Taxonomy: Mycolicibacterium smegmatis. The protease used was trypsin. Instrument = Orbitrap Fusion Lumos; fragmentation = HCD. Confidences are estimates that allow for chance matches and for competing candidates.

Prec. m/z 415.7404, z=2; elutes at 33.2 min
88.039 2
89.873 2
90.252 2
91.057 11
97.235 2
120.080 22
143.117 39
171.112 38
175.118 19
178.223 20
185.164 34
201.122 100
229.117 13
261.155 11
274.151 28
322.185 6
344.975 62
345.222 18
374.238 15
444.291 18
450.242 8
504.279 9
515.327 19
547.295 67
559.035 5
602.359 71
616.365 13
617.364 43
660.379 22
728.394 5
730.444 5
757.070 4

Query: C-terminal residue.
Arginine, i.e. R.

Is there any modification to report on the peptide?
No, none.

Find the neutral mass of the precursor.
Mass (neutral) 829.466 Da, computed as (m/z − 1.00728) × 2.

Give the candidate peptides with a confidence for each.
DLSAVGIR (fairly confident)

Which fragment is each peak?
{"a1": 88.039, "y1": 175.118, "a2": 201.122, "b2": 229.117, "y3": 345.222, "y4": 444.291, "y5": 515.327, "y6": 602.359}

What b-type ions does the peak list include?
b2.

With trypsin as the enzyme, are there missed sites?
No missed sites.